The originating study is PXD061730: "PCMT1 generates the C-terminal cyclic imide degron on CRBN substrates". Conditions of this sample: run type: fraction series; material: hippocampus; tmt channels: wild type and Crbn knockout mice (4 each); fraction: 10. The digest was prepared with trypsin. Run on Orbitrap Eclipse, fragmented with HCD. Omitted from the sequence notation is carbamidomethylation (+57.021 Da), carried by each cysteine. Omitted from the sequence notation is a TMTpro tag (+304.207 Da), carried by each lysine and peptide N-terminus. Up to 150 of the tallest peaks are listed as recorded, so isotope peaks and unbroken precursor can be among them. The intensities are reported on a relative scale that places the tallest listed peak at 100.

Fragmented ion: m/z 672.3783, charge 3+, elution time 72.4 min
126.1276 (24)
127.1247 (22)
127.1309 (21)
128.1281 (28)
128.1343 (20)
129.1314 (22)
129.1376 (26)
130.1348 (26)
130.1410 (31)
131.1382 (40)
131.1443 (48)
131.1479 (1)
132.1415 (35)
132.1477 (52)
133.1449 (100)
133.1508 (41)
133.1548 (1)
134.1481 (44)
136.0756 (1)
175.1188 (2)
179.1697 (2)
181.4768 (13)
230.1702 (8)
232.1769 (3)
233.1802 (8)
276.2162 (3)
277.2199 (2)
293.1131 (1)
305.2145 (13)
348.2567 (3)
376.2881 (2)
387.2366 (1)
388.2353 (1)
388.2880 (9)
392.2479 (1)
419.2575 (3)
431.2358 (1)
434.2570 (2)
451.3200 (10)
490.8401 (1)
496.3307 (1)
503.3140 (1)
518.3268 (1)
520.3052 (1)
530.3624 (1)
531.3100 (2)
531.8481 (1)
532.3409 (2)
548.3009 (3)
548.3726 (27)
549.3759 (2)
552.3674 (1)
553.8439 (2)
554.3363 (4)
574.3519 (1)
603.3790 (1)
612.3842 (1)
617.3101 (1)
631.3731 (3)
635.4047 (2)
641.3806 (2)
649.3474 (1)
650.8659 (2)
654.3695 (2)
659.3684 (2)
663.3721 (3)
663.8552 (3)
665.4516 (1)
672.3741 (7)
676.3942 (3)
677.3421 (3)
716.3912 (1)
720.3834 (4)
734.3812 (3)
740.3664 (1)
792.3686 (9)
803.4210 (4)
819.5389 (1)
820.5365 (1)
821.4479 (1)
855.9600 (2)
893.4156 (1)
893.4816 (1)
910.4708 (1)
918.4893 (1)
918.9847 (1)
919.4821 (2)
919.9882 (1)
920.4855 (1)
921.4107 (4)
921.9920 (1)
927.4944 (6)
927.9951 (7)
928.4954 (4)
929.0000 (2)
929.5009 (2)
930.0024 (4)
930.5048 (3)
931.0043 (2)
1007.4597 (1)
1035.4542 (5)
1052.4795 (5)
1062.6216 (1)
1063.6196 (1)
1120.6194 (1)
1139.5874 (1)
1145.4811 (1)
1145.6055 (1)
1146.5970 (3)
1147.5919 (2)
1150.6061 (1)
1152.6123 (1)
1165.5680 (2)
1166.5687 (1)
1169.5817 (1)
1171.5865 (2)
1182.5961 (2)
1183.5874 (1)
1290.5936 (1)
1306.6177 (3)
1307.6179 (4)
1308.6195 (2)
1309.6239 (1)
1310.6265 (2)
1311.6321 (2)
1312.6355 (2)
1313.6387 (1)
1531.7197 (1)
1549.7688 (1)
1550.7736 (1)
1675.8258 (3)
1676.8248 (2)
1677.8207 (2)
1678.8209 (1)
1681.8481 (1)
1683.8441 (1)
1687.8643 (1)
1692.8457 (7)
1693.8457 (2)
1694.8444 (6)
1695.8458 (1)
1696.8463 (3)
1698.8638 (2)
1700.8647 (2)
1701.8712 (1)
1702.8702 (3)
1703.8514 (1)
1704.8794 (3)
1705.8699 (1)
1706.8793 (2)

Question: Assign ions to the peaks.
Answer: 126.1276 tag reporter, 127.1247 tag reporter, 127.1309 tag reporter, 128.1281 tag reporter, 128.1343 tag reporter, 129.1314 tag reporter, 129.1376 tag reporter, 130.1348 tag reporter, 130.1410 tag reporter, 131.1382 tag reporter, 131.1443 tag reporter, 131.1479 tag reporter, 132.1415 tag reporter, 132.1477 tag reporter, 133.1449 tag reporter, 133.1508 tag reporter, 133.1548 tag reporter, 134.1481 tag reporter, 305.2145 whole tag, 419.2575 b1, 451.3200 y1, 490.8401 y3^2, 520.3052 a2, 530.3624 y2-H2O, 548.3009 b2, 548.3726 y2, 549.3759 y2 13C, 603.3790 y5-H2O^2, 612.3842 y5^2, 649.3474 a3, 672.3741 parent^3, 676.3942 int. ENK, 677.3421 b3, 734.3812 b7^2, 792.3686 b4, 893.4156 a5, 921.4107 b5, 1007.4597 a6, 1035.4542 b6

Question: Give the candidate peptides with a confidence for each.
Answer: NEEDENKPK
Estimated probability: 99%

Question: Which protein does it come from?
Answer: Uncharacterized protein KIAA0513 (Kiaa0513, Q8R0A7, Mus musculus), residues 256 to 264; the same sequence is also encoded elsewhere (other genes: 1).

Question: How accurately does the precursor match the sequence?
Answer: The error is -1.1 ppm relative to the theoretical m/z of 672.3790.

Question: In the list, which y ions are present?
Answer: y1, y2, y3 and y5.

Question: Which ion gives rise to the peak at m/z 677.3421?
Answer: For m/z 677.3421, the assignment is b3: the first 3 residues (NEE), charge 1+.